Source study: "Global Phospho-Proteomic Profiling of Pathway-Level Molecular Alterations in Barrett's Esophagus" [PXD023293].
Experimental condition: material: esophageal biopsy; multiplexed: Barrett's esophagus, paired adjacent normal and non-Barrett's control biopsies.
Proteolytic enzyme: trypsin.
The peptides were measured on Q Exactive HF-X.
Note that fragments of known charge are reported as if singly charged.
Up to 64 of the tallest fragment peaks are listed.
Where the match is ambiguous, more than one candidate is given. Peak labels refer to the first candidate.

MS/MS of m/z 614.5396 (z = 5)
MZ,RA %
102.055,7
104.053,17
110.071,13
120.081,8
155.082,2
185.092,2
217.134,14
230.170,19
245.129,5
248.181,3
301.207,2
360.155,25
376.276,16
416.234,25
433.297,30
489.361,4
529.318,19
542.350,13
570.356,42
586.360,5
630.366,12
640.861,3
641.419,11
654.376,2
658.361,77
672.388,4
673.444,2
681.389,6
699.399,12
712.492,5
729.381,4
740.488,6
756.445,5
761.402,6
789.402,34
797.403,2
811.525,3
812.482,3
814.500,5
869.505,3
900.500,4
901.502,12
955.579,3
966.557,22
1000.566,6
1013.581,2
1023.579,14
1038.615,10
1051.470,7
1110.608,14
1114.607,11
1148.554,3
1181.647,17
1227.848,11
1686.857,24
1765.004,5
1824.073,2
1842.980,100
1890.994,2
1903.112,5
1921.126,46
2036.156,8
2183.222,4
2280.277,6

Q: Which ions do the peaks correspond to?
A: 102.055 E immonium; 104.053 M immonium; 110.071 H immonium; 120.081 F immonium; 155.082 internal GP; 185.092 internal PS; 217.134 internal PF-CO; 230.170 tag ion; 245.129 internal PF; 301.207 b1; 360.155 internal PFD; 376.276 y1; 416.234 b2; 433.297 y2; 529.318 b3; 542.350 internal PSK(+229.16); 570.356 y3; 630.366 a4; 640.861 y11(2+); 641.419 internal PSK(+229.16)V; 658.361 b4; 681.389 y4-H2O; 699.399 y4; 740.488 internal PSK(+229.16)VV; 761.402 a5; 789.402 b5; 811.525 internal PSK(+229.16)VVA; 812.482 y5; 869.505 y6; 901.502 internal PFDPSK(+229.16); 966.557 y7; 1023.579 y8; 1110.608 y9; 1148.554 b8; 1181.647 y10; 1824.073 y14; 1903.112 y15-H2O; 1921.126 y15; 2036.156 y16; 2183.222 y17; 2280.277 y18

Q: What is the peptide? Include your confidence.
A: (+229.16)-ADIEMPFDPSK(+229.16)VVASGPGLEHGK(+229.16)
Confidence: 99%
Next best: nothing close

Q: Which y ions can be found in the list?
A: y1, y2, y3, y4, y5, y6, y7, y8, y9, y10, y11, y14, y15, y16, y17 and y18.

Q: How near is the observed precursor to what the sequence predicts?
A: The computed m/z is 614.5397; the error is therefore -0.2 ppm.

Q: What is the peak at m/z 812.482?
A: The peak at m/z 812.482 comes from y5, that is, the last 5 residues (LEHGK), charge 1+.

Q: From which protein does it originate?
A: Filamin-B (FLNB, O75369), residues 1125 to 1147.